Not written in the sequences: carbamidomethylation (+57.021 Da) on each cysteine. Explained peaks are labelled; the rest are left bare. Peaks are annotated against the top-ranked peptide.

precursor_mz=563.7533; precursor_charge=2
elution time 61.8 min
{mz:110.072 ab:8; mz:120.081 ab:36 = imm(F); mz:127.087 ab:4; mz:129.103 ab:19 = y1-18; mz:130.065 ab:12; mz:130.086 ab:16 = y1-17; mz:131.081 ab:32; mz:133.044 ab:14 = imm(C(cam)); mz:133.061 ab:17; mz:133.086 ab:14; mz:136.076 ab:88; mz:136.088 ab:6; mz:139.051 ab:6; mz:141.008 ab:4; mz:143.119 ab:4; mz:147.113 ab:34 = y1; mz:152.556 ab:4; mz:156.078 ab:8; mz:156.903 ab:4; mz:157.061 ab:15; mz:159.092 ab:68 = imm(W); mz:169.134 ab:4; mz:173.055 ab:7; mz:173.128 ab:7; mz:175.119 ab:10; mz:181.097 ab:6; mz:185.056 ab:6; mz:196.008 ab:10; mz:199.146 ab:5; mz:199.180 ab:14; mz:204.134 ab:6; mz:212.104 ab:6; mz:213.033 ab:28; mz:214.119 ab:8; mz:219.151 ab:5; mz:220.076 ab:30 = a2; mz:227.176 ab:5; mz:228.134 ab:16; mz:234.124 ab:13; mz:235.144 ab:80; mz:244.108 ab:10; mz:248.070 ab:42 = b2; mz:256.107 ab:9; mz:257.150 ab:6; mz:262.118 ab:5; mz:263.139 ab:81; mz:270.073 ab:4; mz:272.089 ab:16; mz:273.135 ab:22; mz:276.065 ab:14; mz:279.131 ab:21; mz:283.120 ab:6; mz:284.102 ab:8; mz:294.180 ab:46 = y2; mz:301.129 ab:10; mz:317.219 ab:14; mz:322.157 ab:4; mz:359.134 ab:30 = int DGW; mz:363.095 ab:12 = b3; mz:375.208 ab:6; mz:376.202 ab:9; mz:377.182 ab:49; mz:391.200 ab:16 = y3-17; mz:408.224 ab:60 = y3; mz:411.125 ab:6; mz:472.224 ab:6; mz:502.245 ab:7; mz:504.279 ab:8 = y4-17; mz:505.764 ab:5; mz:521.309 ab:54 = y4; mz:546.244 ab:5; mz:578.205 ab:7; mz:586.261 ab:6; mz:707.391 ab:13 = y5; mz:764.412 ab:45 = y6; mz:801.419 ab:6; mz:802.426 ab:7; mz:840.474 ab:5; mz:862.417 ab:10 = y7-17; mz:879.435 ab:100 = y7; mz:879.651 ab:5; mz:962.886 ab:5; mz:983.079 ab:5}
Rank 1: SCDGWLNFK
Match confidence: 0.99
Alternatives: none
Modified residues: only the fixed ones; Theoretical neutral mass: 1125.4913 Da; Mass error: +0.6 ppm; Explained intensity: 44%; Bonds covered: 7 of 8; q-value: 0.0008; Residues the ladder does not order: S1-C2

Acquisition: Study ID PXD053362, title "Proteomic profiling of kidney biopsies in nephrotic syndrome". The specimen is from Homo sapiens. Sample conditions: material: laser-microdissected kidney biopsy tissue (FFPE); clinical group: idiopathic nephrotic syndrome. Enzyme: trypsin. Fragmentation: HCD; instrument: Orbitrap Exploris 480.